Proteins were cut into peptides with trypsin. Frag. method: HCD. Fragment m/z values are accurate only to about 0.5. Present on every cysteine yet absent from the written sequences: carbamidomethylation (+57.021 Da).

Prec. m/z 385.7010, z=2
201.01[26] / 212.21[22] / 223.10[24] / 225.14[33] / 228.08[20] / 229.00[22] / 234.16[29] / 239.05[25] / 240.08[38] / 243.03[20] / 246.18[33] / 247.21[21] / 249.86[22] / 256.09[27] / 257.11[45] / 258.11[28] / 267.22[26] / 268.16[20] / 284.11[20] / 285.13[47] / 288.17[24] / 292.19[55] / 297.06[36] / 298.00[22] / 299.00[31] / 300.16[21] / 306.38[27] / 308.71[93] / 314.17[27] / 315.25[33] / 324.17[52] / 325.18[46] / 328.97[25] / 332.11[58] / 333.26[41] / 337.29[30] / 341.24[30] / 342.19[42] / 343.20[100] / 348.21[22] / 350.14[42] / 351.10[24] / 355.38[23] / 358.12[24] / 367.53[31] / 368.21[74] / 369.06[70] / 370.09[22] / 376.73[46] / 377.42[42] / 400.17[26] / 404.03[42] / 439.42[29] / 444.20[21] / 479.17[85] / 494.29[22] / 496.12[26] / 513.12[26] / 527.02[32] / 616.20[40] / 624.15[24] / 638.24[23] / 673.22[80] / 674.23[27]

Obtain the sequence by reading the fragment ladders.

Given a precursor m/z of 385.7010 and a charge of 2+, the neutral mass equals 769.387 Da.

y series, C-terminal end first, starting from the mass of water plus a proton (19.018):
y ion 332.11: +313.09 = a gap (residues unknown)
y ion 479.17: +147.06 = F
y ion 616.20: +137.03 = H
y ion 673.22: +57.02 = G
Last y ion to MH+: 97.17 = P

b ladder as read from the N-terminus, with a proton (1.007) as the base:
b ion 292.19: +291.18 = a gap that fits C(+57.02) + M, or K/Q + Y (order open)
b ion 496.12: +203.93 = a gap that fits F + G, or G + M(+15.99) (order open)
b ion 624.15: +128.03 = K/Q
Gap from the last b ion to MH+ - H2O: 128.23 = K/Q

Between the cleavages of b 496.12 and y 332.11, by the precursor mass: 56.83 = G

The matching sequence is PGHFGQK, which has a calculated mass of 769.387 Da. The steps do not tell K from Q, so the letters chosen there are not shown by the ladders.

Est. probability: 99%
What each peak is: 240.08 -> y4++, 257.11 -> y2-H2O, 292.19 -> b3, 308.71 -> y5++, 332.11 -> y3, 337.29 -> y6++, 376.73 -> prec-H2O++, 479.17 -> y4, 496.12 -> b5, 616.20 -> y5, 624.15 -> b6, 673.22 -> y6, 674.23 -> y6 isotope